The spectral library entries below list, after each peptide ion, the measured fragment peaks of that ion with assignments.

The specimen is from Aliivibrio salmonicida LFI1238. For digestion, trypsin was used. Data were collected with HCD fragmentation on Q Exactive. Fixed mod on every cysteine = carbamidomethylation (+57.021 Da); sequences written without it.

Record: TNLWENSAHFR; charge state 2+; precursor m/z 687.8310
95.60 1
104.05 2
110.07 8 imm(H)
113.03 4
120.08 4 imm(F)
129.07 10
129.10 5
130.07 3
132.08 2
136.08 2
141.10 7
144.08 1
147.11 2
159.09 17 imm(W)
170.06 2
171.08 5
171.11 2
172.07 6
173.13 1
175.12 12 y1
181.06 5
183.11 2
187.09 2
188.10 6 a2
198.09 3 b2-H2O
199.07 6 b2-NH3
200.14 3 int(NL-CO)
216.10 100 b2
228.13 2 int(NL)
246.09 5
248.09 1
272.18 6 int(LW-CO)
284.16 4
299.10 2
300.17 5 int(LW)
301.19 2 a3
311.17 3 b3-H2O
312.15 3 b3-NH3
316.13 3 int(WE)
322.19 10 y2
329.18 20 b3
345.16 2
429.25 2
442.22 2 y3-NH3
459.25 7 y3
470.24 7
486.27 2
487.27 2 a4
515.23 5 y8-NH3++
515.26 2 b4
523.74 4 y8++
530.28 6 y4
580.29 3 y9++
617.31 8 y5
642.79 2
679.32 3 p-NH3++
714.33 2 y6-NH3
731.36 21 y6
842.39 4 y7-H2O
843.38 4 y7-NH3
860.40 32 y7
1029.45 3 y8-NH3
1046.48 25 y8
1159.56 5 y9
Reliability: 99%

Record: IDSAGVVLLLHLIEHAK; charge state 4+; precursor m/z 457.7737
129.10 47 y1-H2O
130.09 20 y1-NH3
131.08 15 int(SA-CO)
143.12 10
147.11 24 y1
159.08 17 int(SA)
163.13 11
173.13 17
175.07 16 int(DS-CO)
175.12 15
183.11 15
185.06 16 int(DS-H2O)
185.16 42 int(VL-CO)
199.18 58 int(LL-CO)
201.12 23 a2
203.07 17 int(DS)
209.10 17 int(HA)
213.16 38 int(VL)
216.10 20 int(SAG)
218.15 26 y2
223.16 19 int(LH-CO)
227.18 42 int(LL)
228.13 14 int(AGV)
229.12 25 b2
234.12 12
251.15 52 int(LH)
256.09 22
256.17 12 int(GVV)
267.11 11 int(EH)
287.17 11
313.11 23
315.17 14 int(SAGV)
326.24 16 int(VLL)
331.12 57 int(DSAG)
346.22 10
355.21 33 y3
364.23 42 int(LLH)
402.20 15
412.18 26
416.21 11 a5
424.24 100 y7++
430.19 40
444.21 26 b5
477.32 22 int(LLLH)
480.79 54 y8++
484.25 24 y4
485.30 11
493.28 12 int(HLIE)
515.28 12 a6
525.27 11 b6-H2O
537.33 37 y9++
543.28 24 b6
590.40 14
593.87 50 y10++
597.34 46 y5
603.35 11
643.40 18 y11++
643.91 21 y11++ iso1
701.37 13
710.42 63 y6
716.43 13
847.48 51 y7
960.56 21 y8
1073.65 11 y9
Reliability: 99%